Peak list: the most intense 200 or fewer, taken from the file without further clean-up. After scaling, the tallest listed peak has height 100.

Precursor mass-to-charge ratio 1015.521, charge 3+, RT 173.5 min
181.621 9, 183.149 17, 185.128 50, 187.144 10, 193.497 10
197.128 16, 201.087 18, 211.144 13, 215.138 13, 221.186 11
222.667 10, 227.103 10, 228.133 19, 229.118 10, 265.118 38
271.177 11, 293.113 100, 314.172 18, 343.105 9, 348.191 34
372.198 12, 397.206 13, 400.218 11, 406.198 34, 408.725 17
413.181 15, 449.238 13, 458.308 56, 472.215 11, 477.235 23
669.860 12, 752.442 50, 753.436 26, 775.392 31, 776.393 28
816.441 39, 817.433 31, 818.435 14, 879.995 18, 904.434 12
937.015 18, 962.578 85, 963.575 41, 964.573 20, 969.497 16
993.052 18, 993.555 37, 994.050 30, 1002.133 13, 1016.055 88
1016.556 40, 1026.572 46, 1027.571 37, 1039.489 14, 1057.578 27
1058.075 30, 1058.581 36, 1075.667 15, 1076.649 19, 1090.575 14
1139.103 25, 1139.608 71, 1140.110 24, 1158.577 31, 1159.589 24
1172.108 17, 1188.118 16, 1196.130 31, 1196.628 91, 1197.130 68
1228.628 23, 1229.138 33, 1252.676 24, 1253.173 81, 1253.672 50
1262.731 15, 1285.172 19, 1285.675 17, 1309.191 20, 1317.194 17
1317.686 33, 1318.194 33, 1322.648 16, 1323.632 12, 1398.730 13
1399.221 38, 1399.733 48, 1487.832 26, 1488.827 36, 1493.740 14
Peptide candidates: {"AIYELNYELNNRPEWLPIPM[Oxidation]NGILR": 0.90}
Monoisotopic mass: 3043.5590 Da | Share of listed intensity explained: 25% | Bond coverage: 8 of 24 | Observed mass: 3043.541 Da | Stretches of unproven order: A1-I2, L5-R12, P13-L16, P17-I18, P19-N21, I23-R25
Peaks accounted for: y9-CH4SO = 962.578; y4 = 458.308; b2 = 185.128; y7-CH4SO = 752.442; y9 = 1026.572; y9-CH4SO isotope = 963.575; y7 = 816.441; y9 isotope = 1027.571; y13-CH4SO isotope = 1488.827; b3 = 348.191; y13-CH4SO = 1487.832; b4 = 477.235; y9-CH4SO 2nd isotope = 964.573; y7²⁺ = 408.725; b22²⁺ = 1322.648; y10-CH4SO = 1075.667; b12 = 1493.740; a4 = 449.238; y2-NH3 = 271.177

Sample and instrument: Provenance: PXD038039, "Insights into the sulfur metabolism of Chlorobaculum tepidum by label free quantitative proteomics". Origin (species): Chlorobaculum tepidum TLS. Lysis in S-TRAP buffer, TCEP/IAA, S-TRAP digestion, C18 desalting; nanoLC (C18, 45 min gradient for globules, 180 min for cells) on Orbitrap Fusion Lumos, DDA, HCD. The sample: material: whole cell lysate; time: 20 hours post incubation. Digestion of the proteins employed trypsin. The method of fragmentation was HCD.